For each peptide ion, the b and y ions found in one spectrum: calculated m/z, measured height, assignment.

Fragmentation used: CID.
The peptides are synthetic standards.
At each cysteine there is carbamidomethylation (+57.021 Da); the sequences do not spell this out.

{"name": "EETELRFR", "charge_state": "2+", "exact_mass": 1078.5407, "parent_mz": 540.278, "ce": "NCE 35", "mz_values": [175.119, 259.092, 296.190, 322.187, 360.140, 411.235, 453.222, 475.756, 478.288, 489.183, 591.373, 720.415, 758.368, 821.463, 905.436], "intensity_values": [8, 3, 50, 22, 3, 100, 17, 78, 4, 2, 14, 2, 11, 4, 13], "assignment": ["y1", "b2", "y4^2", "y2", "b3", "y6^2", "b7^2", "y7^2", "y3", "b4", "y4", "y5", "b6", "y6", "b7"]}

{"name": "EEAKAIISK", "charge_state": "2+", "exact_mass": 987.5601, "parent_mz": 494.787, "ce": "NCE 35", "mz_values": [234.145, 347.229, 365.745, 421.735, 430.266, 460.313, 531.350, 659.445, 730.482, 842.462], "intensity_values": [60, 40, 100, 20, 60, 40, 80, 40, 80, 20], "assignment": ["y2", "y3", "y7^2", "b8^2", "y8^2", "y4", "y5", "y6", "y7", "b8"]}

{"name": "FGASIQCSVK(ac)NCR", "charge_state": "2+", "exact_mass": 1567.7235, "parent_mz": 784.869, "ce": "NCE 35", "mz_values": [276.134, 335.150, 363.166, 403.203, 449.193, 476.250, 483.218, 547.247, 603.790, 604.309, 617.798, 619.298, 647.306, 682.824, 697.813, 711.335, 718.366, 764.340, 805.398, 851.372, 950.440, 965.429, 1093.488, 1120.546, 1206.572, 1234.589, 1293.604, 1394.619, 1421.662], "intensity_values": [5, 14, 5, 2, 62, 10, 4, 10, 4, 15, 4, 86, 11, 9, 10, 18, 35, 11, 53, 6, 12, 100, 100, 33, 24, 9, 5, 8, 7], "assignment": ["b3", "y2", "b4", "y6^2", "y3", "b5", "y7^2", "y8^2", "y9^2", "b6", "b11^2", "y4", "y10^2", "y11^2", "b12^2", "y12^2", "y5", "b7", "y6", "b8", "b9", "y7", "y8", "b10", "y9", "b11", "y10", "b12", "y12"]}